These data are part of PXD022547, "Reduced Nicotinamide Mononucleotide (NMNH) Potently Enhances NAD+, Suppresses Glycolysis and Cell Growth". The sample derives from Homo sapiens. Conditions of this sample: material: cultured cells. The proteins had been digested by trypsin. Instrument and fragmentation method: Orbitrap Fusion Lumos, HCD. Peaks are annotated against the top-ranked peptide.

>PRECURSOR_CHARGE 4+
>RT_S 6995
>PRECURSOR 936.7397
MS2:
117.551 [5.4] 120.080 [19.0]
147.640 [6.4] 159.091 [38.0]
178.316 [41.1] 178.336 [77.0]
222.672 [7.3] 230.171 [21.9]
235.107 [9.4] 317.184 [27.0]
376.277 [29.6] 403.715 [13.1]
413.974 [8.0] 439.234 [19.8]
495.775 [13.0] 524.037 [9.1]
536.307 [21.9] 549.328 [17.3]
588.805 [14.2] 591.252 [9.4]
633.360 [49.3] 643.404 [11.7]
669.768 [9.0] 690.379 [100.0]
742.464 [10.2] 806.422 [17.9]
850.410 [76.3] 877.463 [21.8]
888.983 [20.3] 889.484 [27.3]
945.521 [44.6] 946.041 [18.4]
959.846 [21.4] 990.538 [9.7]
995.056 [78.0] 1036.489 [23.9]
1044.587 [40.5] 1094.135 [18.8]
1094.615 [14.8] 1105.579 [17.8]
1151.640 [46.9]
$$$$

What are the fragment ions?
120.080 → F immonium
159.091 → W immonium
230.171 → cleaved tag
235.107 → FS internal
317.184 → y3++
376.277 → y1
536.307 → y2
549.328 → b3
633.360 → y3
690.379 → y4
806.422 → b5
850.410 → y5
877.463 → b6
888.983 → b13++
889.484 → b13++ M+1
945.521 → b14++
990.538 → b7
995.056 → b15++
1036.489 → y6
1044.587 → b16++
1094.135 → b17++
1105.579 → b8
1151.640 → b18++

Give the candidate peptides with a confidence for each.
{"(+229.16)-TAFQEALDAAGDK(+229.16)LVVVDFSATWC(+57.02)GPC(+57.02)K(+229.16)": "secure"}

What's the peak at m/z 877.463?
The m/z 877.463 peak is b6, meaning the first 6 residues (TAFQEA), charge 1+.